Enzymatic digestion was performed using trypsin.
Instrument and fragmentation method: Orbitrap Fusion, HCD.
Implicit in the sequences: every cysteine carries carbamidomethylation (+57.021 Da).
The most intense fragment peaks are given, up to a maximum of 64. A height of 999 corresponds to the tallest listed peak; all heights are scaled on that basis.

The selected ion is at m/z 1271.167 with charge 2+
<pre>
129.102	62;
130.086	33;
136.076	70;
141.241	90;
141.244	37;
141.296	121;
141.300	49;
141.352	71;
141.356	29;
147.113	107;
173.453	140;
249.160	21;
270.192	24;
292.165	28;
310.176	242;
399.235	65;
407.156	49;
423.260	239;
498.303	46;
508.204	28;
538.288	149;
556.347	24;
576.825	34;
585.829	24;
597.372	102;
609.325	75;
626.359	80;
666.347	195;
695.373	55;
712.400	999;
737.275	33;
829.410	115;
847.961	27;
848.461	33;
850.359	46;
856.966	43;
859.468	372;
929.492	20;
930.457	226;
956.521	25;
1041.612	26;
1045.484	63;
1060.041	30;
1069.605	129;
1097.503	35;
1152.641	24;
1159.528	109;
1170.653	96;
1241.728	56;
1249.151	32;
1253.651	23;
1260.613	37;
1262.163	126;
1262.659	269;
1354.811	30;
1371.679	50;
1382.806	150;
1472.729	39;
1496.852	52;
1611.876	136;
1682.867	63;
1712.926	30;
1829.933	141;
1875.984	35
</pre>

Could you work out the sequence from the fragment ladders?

Charge 2+ and m/z 1271.167 put the neutral mass of the precursor at 2540.319 Da.

y series read C-terminus first; origin at water plus a proton (19.018):
y1 147.113: +128.095 = K
y2 310.176: +163.063 = Y
y3 423.260: +113.084 = L/I
y4 538.288: +115.028 = D
y5 609.325: +71.037 = A
y6 666.347: +57.022 = G
y7 829.410: +163.063 = Y
y8 930.457: +101.047 = T
y9 1045.484: +115.027 = D
y10 1159.528: +114.044 = N
y12 1371.679: +212.151 = a gap, perhaps L/I + V
y13 1472.729: +101.050 = T
y15 1682.867: +210.138 = a gap, perhaps L/I + P
y16 1829.933: +147.066 = F
The last y ion falls 711.39 short of MH+, which corresponds to an open gap

b fragments, read from the N-terminus, starting with one proton (1.007):
b2 270.192: +269.185 = a gap, perhaps L/I + R
b3 399.235: +129.043 = E
b4 498.303: +99.068 = V
b5 597.372: +99.069 = V
b6 712.400: +115.028 = D
b7 859.468: +147.068 = F
b8 956.521: +97.053 = P
b9 1069.605: +113.084 = L/I
b10 1170.653: +101.048 = T
b12 1382.806: +212.153 = a gap, perhaps L/I + V
b13 1496.852: +114.046 = N
b14 1611.876: +115.024 = D
b15 1712.926: +101.050 = T
b16 1875.984: +163.058 = Y

Combined: [269.185]EVVDFPLT[212.153]NDTYGADLYK. These steps give only the mass of each gap. Leu and Ile weigh the same, so both are written L.

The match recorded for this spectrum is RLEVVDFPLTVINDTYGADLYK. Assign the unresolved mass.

269.185 Da is RL, whose residues add up to 269.185.
212.153 Da is VI, whose residues add up to 212.152.
The peptide's calculated mass is 2540.316 Da.

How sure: near certain
Peak labels: y1 (147.113); y2 (310.176); y3 (423.260); y4 (538.288); y5 (609.325); y6 (666.347); y7 (829.410); y8 (930.457); y9 (1045.484); y10 (1159.528); y12 (1371.679); y13 (1472.729); y15 (1682.867); y16 (1829.933); b2 (270.192); b3 (399.235); b4 (498.303); b5 (597.372); b6 (712.400); b7 (859.468); b8 (956.521); b9 (1069.605); b10 (1170.653); b12 (1382.806); b13 (1496.852); b14 (1611.876); b15 (1712.926); b15^2 (856.966); b16 (1875.984); b19^2 (1060.041); y1-H2O (129.102); y1-NH3 (130.086); y2-H2O (292.165); b6-NH3 (695.373); b10-H2O (1152.641); b11-H2O^2 (626.359); b15-H2O^2 (847.961); b16-H2O^2 (929.492); a9 (1041.612); a12 (1354.811); parent-H2O^2 (1262.163); parent-NH3^2 (1262.659); int. YGAD (407.156); Y immonium (136.076); b15-H2O^2 iso1 (848.461)